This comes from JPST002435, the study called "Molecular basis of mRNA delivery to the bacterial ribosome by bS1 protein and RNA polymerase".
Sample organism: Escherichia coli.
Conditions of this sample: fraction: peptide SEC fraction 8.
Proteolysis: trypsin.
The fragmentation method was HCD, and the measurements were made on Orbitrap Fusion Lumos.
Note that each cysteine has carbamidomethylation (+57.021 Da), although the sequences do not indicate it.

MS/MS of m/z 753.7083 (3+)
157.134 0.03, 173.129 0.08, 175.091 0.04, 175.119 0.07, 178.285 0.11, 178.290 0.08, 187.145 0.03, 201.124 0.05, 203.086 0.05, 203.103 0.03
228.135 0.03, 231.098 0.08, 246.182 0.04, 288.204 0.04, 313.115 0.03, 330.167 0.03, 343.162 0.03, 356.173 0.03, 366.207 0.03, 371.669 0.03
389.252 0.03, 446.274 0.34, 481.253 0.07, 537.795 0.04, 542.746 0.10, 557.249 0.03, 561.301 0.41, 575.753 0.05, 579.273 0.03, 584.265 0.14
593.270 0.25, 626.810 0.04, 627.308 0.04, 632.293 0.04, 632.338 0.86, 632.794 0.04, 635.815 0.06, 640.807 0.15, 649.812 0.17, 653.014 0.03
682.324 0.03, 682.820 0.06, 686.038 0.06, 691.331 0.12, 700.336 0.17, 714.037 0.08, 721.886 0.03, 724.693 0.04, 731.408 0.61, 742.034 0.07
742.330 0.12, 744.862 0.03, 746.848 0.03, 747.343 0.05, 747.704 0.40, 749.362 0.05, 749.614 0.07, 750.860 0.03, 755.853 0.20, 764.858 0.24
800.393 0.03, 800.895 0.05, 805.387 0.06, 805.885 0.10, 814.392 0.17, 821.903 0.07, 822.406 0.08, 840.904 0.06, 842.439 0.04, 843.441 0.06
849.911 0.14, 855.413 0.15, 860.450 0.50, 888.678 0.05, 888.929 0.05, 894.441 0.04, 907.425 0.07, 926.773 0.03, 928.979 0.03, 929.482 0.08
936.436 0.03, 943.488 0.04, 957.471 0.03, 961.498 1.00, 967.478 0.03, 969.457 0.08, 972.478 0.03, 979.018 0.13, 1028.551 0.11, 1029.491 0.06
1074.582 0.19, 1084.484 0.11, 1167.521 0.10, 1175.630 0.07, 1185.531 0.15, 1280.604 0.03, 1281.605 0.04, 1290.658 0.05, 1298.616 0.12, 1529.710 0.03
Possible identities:
#1 FAHSNGQLNDTLTEVADGTLR 0.99
Mods: none
Chemical formula: C95H151N29O35
Monoisotopic mass: 2258.0927 Da
Precursor error: +4.6 ppm
Share of listed intensity explained: 76%
Bonds covered: 16 of 20
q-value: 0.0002
Protein: NADPH:quinone oxidoreductase MdaB (mdaB, P0AEY7)
Position in protein: 13-33
Species: Escherichia coli
Peaks accounted for: 175.119 [y1], 203.103 [int. TE-CO], 228.135 [int. LN], 231.098 [int. TE], 288.204 [y2], 330.167 [int. DTL], 343.162 [int. LND], 356.173 [b3], 366.207 [y7^2+], 371.669 [b7^2+], 389.252 [y3], 446.274 [y4], 481.253 [y9^2+], 537.795 [y10^2+], 542.746 [b10^2+], 557.249 [b5], 561.301 [y5], 584.265 [b11-H2O^2+], 593.270 [b11^2+], 632.338 [y6], 640.807 [b12-H2O^2+], 649.812 [b12^2+], 691.331 [b13-H2O^2+], 700.336 [b13^2+], 731.408 [y7], 742.330 [b7], 747.704 [prec-H2O^3+], 755.853 [b14-H2O^2+], 764.858 [b14^2+], 805.387 [b15-H2O^2+], 805.885 [b15-NH3^2+], 814.392 [b15^2+], 840.904 [b16-H2O^2+], 842.439 [y8-H2O], 849.911 [b16^2+], 855.413 [b8], 860.450 [y8], 907.425 [b17^2+], 943.488 [y9-H2O], 961.498 [y9], 969.457 [b9], 1074.582 [y10], 1084.484 [b10], 1167.521 [b11-H2O], 1175.630 [y11], 1185.531 [b11], 1280.604 [b12-H2O], 1281.605 [b12-H2O isotope], 1290.658 [y12], 1298.616 [b12]